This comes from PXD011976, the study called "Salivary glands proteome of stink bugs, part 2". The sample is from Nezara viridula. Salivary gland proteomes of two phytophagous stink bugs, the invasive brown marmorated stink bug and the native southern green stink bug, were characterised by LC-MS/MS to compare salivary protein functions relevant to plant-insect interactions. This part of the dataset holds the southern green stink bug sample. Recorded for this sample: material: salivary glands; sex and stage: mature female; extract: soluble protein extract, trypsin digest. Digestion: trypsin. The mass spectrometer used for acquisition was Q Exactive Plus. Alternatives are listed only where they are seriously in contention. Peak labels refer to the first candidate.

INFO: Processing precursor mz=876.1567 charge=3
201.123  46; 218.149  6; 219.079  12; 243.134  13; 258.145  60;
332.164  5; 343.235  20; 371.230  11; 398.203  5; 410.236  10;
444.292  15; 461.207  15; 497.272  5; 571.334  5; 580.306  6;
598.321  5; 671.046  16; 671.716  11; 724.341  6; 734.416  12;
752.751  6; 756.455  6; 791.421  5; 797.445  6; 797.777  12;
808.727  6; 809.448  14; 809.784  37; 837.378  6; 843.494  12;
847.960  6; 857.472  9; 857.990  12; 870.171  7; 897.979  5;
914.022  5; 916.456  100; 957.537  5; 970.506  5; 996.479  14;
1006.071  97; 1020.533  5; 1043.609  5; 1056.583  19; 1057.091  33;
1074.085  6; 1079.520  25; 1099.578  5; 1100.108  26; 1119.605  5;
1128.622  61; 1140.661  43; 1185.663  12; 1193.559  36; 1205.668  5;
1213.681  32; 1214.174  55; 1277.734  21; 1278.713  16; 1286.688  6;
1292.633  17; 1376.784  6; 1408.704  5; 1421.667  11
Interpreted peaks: b(2) 201.123, y(2) 218.149, b(3) 258.145, a(4) 343.235, b(4) 371.230, b(5)-H2O 410.236, b(6)-H2O 497.272, b(7)-H2O 598.321, y(8) 756.455, y(25)^3 809.448, y(25)^3 iso1 809.784, y(9) 843.494, y(17)^2 857.472, y(18)^2 914.022, y(19)^2 957.537, y(20)^2 1006.071, y(11) 1043.609, y(21)^2 1056.583, y(21)^2 iso1 1057.091, y(22)^2 1100.108, y(23)-H2O^2 1119.605, y(23)^2 1128.622, y(12) 1140.661, y(25)^2 1213.681, y(25)^2 iso1 1214.174, y(13) 1277.734, y(14) 1376.784
Peptide: TVGLGSTPSLSHLVHPSLSPSAALVAK
Assignment confidence: 99%
Mods: none
Formula: C117H196N32O36
Theoretical neutral mass: 2625.4490 Da
Precursor mass error: -0.3 ppm
Matched intensity: 59%
Protein match: Very long-chain specific acyl-CoA dehydrogenase, mitochondrial (NEZAVI_LOCUS13486, A0A9P0HNC6)
Protein positions: 490-516
Organism: Nezara viridula
Neutral mass: 2625.448 Da